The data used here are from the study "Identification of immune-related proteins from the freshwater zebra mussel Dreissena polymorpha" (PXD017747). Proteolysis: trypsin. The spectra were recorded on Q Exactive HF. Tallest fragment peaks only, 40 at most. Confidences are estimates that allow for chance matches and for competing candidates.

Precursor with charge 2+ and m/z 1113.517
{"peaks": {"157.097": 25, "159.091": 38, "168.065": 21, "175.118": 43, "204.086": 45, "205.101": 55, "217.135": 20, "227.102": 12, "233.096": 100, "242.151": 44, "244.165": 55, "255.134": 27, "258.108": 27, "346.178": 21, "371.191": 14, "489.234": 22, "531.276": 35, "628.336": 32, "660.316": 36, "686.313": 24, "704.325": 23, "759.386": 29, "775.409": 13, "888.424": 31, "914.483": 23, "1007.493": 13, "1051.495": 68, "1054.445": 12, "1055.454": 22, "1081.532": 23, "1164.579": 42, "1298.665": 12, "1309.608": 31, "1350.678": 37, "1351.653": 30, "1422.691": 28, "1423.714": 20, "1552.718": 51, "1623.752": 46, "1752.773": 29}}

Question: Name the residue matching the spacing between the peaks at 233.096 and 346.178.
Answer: The observed gap, 113.082, agrees with the residue mass of leucine or isoleucine (L/I), 113.084.

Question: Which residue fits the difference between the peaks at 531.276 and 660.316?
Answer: Observed 129.040, residue mass 129.043, matched to glutamate (E).

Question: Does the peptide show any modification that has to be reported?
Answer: No, none.

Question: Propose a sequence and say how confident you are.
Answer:
1. TMLQEASDWLYEVEEGTPK 0.99

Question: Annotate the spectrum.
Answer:
mz,ion
159.09,W immonium
205.10,a(2)
233.10,b(2)
242.15,int. LQ
244.17,y(2)
258.11,int. QE
346.18,b(3)
371.19,int. LQE
531.28,y(5)
660.32,y(6)
759.39,y(7)
888.42,y(8)
1051.50,y(9)
1164.58,y(10)
1552.72,y(13)
1623.75,y(14)
1752.77,y(15)

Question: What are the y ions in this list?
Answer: y2, y5, y6, y7, y8, y9, y10, y13, y14 and y15.

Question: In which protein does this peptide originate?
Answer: Hypoxia up-regulated protein 1 (DPMN_127647, A0A9D4GY04), residues 768 to 786.